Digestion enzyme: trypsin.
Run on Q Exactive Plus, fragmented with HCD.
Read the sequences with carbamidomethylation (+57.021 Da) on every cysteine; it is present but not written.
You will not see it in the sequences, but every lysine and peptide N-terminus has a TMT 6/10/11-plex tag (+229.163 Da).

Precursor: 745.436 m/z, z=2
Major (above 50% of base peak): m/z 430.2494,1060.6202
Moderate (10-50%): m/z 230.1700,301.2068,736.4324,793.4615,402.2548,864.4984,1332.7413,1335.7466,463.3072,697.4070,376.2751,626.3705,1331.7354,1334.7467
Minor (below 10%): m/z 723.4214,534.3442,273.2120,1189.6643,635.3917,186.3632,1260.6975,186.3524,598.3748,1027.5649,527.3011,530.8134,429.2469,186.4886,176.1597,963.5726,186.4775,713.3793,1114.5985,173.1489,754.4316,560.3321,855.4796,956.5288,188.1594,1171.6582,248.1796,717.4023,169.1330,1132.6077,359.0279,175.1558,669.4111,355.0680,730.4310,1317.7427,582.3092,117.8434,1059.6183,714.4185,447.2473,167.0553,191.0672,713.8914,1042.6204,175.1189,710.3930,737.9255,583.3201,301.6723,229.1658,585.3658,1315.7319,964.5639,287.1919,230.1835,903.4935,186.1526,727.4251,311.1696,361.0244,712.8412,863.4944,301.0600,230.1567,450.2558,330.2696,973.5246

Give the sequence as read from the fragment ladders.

The precursor's neutral mass is 1488.857 Da, given m/z 745.436 and charge 2+.

The y series is read from the C-terminus and starts from water plus a proton (19.018):
y1 376.2751: +357.2573 = K(+229.16)
y2 463.3072: +87.0321 = S
y3 534.3442: +71.0370 = A
y4 635.3917: +101.0475 = T
y6 793.4615: +158.0698 = a gap consistent with A + S, or G + T
y7 864.4984: +71.0369 = A
y8 963.5726: +99.0742 = V
y9 1060.6202: +97.0476 = P
y10 1189.6643: +129.0441 = E
Final y -> MH+: 300.20 = A with the terminal +229.16

The b series is read from the N-terminus and starts from a proton (1.007):
b1 301.2068: +300.1995 = A with the terminal +229.16
b2 430.2494: +129.0426 = E
b3 527.3011: +97.0517 = P
b4 626.3705: +99.0694 = V
b5 697.4070: +71.0365 = A
b6 754.4316: +57.0246 = G
b7 855.4796: +101.0480 = T
b8 956.5288: +101.0492 = T
b9 1027.5649: +71.0361 = A
b10 1114.5985: +87.0336 = S
Between the last b ion and the whole peptide (MH+ - H2O): 357.26 = K(+229.16)

For the matched peptide, AEPVAGTTASK, the calculated mass is 1488.855 Da.

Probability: 99%
Fragment ions:
* 230.1700 = intact tag
* 273.2120 = a1
* 301.2068 = b1
* 376.2751 = y1
* 402.2548 = a2
* 430.2494 = b2
* 463.3072 = y2
* 527.3011 = b3
* 530.8134 = y9(2+)
* 534.3442 = y3
* 598.3748 = a4
* 626.3705 = b4
* 635.3917 = y4
* 669.4111 = a5
* 697.4070 = b5
* 754.4316 = b6
* 793.4615 = y6
* 855.4796 = b7
* 864.4984 = y7
* 956.5288 = b8
* 963.5726 = y8
* 1027.5649 = b9
* 1060.6202 = y9
* 1114.5985 = b10
* 1171.6582 = y10-H2O
* 1189.6643 = y10